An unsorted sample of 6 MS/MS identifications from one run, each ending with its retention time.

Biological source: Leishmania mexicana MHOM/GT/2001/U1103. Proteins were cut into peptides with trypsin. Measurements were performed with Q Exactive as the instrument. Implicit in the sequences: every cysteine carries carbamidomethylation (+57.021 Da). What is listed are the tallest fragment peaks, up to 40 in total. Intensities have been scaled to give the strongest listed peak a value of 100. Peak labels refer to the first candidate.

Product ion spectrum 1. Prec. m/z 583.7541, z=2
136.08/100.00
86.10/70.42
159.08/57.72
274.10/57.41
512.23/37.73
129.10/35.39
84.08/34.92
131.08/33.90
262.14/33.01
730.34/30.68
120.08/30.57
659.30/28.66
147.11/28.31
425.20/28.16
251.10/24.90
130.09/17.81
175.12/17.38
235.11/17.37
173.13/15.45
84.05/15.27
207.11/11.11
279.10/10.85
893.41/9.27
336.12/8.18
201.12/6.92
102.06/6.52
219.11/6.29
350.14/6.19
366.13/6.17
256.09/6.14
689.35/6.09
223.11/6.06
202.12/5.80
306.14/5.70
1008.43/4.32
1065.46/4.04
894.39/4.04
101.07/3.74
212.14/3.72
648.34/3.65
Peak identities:
immonium K-NH3	84.08
immonium F	120.08
y1-H2O	129.10
y1-NH3	130.09
a2	131.08
immonium Y	136.08
y1	147.11
b2	159.08
internal-YA-CO	207.11
internal-AF	219.11
internal-SY-CO	223.11
internal-YA	235.11
internal-SY	251.10
b3-H2O	256.09
y2	262.14
b3	274.10
internal-DY	279.10
internal-AFS	306.14
internal-GDY	336.12
internal-DYA	350.14
internal-SYD	366.13
y3	425.20
y4	512.23
y5	659.30
y6	730.34
y7	893.41
y8	1008.43
y9	1065.46
Best candidate: TGDYAFSYDK
Confidence: firm
Eluted at 28.6 min

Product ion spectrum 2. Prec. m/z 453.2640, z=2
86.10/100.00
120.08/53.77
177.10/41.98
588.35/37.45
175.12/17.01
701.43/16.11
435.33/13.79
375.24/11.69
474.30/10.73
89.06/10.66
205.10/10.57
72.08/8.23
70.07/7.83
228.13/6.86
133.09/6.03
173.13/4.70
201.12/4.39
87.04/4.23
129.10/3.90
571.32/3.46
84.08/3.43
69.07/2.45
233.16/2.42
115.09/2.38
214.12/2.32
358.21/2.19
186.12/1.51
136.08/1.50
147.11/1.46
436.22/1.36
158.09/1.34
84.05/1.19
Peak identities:
immonium V	72.08
immonium L/I	86.10
immonium F	120.08
y1-NH3	158.09
internal-SI-CO	173.13
y1	175.12
a2	177.10
internal-NV-CO	186.12
internal-SI	201.12
b2	205.10
internal-NV	214.12
internal-IN	228.13
y3-NH3	358.21
y3	375.24
y4	474.30
y5-NH3	571.32
y5	588.35
y6	701.43
Best candidate: GFINVSIR
Confidence: firm
Eluted at 32.3 min

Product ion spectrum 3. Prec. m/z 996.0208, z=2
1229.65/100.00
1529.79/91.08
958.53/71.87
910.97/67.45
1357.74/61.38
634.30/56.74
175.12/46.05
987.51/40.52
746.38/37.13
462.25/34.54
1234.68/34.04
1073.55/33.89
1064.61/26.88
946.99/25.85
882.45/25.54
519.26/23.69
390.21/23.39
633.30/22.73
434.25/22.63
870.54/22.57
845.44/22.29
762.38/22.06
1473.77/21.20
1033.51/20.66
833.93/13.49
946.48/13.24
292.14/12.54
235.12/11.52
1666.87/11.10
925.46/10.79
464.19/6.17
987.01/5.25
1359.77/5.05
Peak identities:
y1	175.12
internal-PH	235.12
internal-GPH	292.14
y3	390.21
a5	434.25
b5	462.25
b6	519.26
y5	633.30
b7	634.30
y6	746.38
b8	762.38
y15(2+)	833.93
y7	845.44
y16(2+)	882.45
y17(2+)	910.97
y18(2+)	946.48
y18(2+) 13C	946.99
y8	958.53
precursor-H2O(2+)	987.01
precursor-NH3(2+)	987.51
b11	1033.51
y9	1073.55
y11	1229.65
y12	1357.74
y14	1529.79
y15	1666.87
Best candidate: VAGPHGDKGVDIVLNEQSR
Confidence: firm
Eluted at 27.3 min

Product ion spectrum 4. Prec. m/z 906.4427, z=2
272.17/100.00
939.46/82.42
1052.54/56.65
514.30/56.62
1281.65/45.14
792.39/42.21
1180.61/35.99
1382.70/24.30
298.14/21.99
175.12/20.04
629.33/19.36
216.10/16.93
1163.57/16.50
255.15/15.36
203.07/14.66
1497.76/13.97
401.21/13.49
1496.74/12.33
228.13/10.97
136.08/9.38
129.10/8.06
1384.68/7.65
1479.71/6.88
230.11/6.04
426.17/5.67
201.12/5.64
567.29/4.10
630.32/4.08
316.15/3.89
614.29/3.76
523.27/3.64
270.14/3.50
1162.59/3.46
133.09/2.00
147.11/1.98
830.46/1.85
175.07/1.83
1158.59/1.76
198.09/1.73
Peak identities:
immonium Y	136.08
a2	175.07
y1	175.12
internal-NT-H2O	198.09
internal-SL	201.12
b2	203.07
internal-NT	216.10
internal-LN	228.13
internal-TQ	230.11
y2-NH3	255.15
y2	272.17
b3-H2O	298.14
b3	316.15
y3	401.21
internal-FYD	426.17
y4	514.30
b6-H2O	614.29
y5	629.33
y6	792.39
y7	939.46
y8	1052.54
y9-H2O	1162.59
y9-NH3	1163.57
y9	1180.61
y10	1281.65
y11	1382.70
y12-NH3	1479.71
y12	1496.74
Best candidate: DSLNTTQLFYDLEPR
Confidence: firm
Eluted at 39.0 min

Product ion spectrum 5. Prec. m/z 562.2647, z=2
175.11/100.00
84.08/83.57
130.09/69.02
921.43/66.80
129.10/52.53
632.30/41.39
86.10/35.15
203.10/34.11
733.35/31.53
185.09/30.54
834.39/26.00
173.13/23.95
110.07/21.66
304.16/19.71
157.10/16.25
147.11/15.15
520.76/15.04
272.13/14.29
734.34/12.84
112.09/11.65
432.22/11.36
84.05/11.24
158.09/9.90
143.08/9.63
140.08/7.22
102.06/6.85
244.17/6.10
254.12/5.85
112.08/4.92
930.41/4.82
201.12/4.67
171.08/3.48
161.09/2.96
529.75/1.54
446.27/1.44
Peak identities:
immonium E-H2O	84.05
immonium E	102.06
immonium R-NH3	112.09
y1-NH3	158.09
b2-H2O	185.09
b2	203.10
b3-H2O	272.13
y2	304.16
y3	432.22
y5	632.30
y6	733.35
y7	834.39
y8	921.43
Best candidate: TTSTTAEQER
Confidence: firm
Eluted at 17.4 min

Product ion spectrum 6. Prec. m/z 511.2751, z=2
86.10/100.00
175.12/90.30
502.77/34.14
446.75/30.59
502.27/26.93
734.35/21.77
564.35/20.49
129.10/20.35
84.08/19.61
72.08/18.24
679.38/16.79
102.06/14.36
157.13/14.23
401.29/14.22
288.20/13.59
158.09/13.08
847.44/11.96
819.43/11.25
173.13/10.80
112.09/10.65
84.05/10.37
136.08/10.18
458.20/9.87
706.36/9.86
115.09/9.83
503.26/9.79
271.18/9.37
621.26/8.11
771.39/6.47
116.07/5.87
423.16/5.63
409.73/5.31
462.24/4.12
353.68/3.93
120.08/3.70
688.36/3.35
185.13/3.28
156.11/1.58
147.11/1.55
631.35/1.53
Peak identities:
immonium E-H2O	84.05
immonium L/I	86.10
a1	102.06
immonium R-NH3	112.09
immonium Y	136.08
y1-NH3	158.09
y1	175.12
y2-NH3	271.18
y2	288.20
y3	401.29
y6-NH3(2+)	409.73
y7(2+)	446.75
b4	458.20
precursor-H2O(2+)	502.27
y4	564.35
b5	621.26
y5	679.38
a6	706.36
b6	734.35
b7	847.44
Best candidate: EGRDYLLR
Confidence: firm
Eluted at 26.0 min